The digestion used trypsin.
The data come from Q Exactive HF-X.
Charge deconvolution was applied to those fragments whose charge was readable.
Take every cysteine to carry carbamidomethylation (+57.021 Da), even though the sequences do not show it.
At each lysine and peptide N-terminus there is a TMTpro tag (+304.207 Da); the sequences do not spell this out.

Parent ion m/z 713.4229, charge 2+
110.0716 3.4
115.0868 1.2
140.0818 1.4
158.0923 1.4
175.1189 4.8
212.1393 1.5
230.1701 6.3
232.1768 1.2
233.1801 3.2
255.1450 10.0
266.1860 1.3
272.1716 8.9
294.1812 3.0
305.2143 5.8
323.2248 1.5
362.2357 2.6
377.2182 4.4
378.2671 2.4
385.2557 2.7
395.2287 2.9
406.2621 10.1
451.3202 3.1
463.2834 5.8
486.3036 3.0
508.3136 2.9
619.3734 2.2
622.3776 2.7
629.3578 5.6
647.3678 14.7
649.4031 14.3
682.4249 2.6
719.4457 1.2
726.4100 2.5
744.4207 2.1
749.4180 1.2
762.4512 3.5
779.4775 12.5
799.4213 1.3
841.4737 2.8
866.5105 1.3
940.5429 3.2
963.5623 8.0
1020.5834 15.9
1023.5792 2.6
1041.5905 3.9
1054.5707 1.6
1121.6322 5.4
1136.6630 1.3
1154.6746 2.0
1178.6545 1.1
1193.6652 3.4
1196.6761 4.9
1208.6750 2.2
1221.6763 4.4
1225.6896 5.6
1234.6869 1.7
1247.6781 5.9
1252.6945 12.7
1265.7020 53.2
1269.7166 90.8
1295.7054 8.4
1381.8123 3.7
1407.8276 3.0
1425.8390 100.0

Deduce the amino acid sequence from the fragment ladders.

Neutral precursor mass: 1424.831 Da, from m/z 713.4229 at charge 2+.

y ladder from the C-terminus, baseline water + proton = 19.018:
y1 175.1189: +156.1011 = R
y2 272.1716: +97.0527 = P
y3 385.2557: +113.0841 = L/I
y4 486.3036: +101.0479 = T
y6 682.4249: +196.1213 = a mass that would fit P + V
y7 779.4775: +97.0526 = P
y8 866.5105: +87.0330 = S
y9 963.5623: +97.0518 = P
y10 1020.5834: +57.0211 = G
From the final y ion to the whole peptide (MH+): 405.26 = T with the terminal +304.21

The b ions, taken from the N-terminus, build up from a proton (1.007):
b1 406.2621: +405.2548 = T with the terminal +304.21
b2 463.2834: +57.0213 = G
b4 647.3678: +184.0844 = a mass that would fit P + S
b5 744.4207: +97.0529 = P
b6 841.4737: +97.0530 = P
b7 940.5429: +99.0692 = V
b8 1041.5905: +101.0476 = T
b9 1154.6746: +113.0841 = L/I
Going from the last b ion to the whole peptide (MH+ minus water): 253.15 = a mass that would fit P + R

The matching peptide is TGPSPPVTLPR; 1424.831 Da is its calculated mass. The mass differences alone cannot distinguish L from I.

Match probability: 0.99
Explained peaks:
mz,ion
158.0923,y1-17
175.1189,y1
255.1450,y2-17
272.1716,y2
294.1812,internal-PPV
305.2143,intact tag
378.2671,a1
385.2557,y3
395.2287,internal-PPVT
406.2621,b1
463.2834,b2
486.3036,y4
508.3136,internal-PPVTL
619.3734,a4
629.3578,b4-18
647.3678,b4
682.4249,y6
726.4100,b5-18
744.4207,b5
762.4512,y7-17
779.4775,y7
841.4737,b6
866.5105,y8
940.5429,b7
963.5623,y9
1020.5834,y10
1023.5792,b8-18
1041.5905,b8
1136.6630,b9-18
1154.6746,b9
1425.8390,parent